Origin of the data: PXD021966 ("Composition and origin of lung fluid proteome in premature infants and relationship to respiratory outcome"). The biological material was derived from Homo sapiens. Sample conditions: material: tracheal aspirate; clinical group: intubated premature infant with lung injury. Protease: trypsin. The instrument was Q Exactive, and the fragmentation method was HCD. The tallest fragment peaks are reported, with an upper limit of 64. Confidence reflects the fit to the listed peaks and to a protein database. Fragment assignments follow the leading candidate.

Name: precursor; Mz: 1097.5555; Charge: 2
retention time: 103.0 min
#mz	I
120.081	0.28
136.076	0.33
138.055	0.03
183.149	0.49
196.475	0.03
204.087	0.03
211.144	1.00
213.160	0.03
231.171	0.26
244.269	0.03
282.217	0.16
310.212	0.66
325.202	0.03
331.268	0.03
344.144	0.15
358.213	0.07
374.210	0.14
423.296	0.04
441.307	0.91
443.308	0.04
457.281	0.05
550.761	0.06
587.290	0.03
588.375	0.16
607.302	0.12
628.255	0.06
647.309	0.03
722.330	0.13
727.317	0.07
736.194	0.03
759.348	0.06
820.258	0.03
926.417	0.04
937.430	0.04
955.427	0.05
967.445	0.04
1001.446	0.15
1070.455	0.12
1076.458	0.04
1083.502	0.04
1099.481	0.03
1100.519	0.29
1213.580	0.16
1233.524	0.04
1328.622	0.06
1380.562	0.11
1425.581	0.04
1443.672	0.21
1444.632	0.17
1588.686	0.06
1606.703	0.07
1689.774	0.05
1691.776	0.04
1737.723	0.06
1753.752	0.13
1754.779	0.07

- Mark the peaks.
  y2 +VI = 231.171, y4 +PL = 441.307, y5 +F = 588.375, b3 +LLM(ox) = 374.210, b6 +PQC(cam) = 759.348, b8 +NQ = 1001.446, b9 +V = 1100.519, b11 +LD = 1328.622, b12 +D = 1443.672, b13 +Y = 1606.703, y2-H2O = 213.160, y4-H2O = 423.296, b3-CH4SO = 310.212, b9-NH3 = 1083.502, b13-H2O = 1588.686, LDD internal = 344.144, FPL internal = 358.213, FPLV internal = 457.281, PQC(cam)NQV internal = 727.317, imm F = 120.081, imm Y = 136.076

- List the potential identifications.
  LLM(ox)PQC(cam)NQVLDDYFPLVI
P(correct): 95%
Alternatives: none

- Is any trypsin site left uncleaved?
  There are none.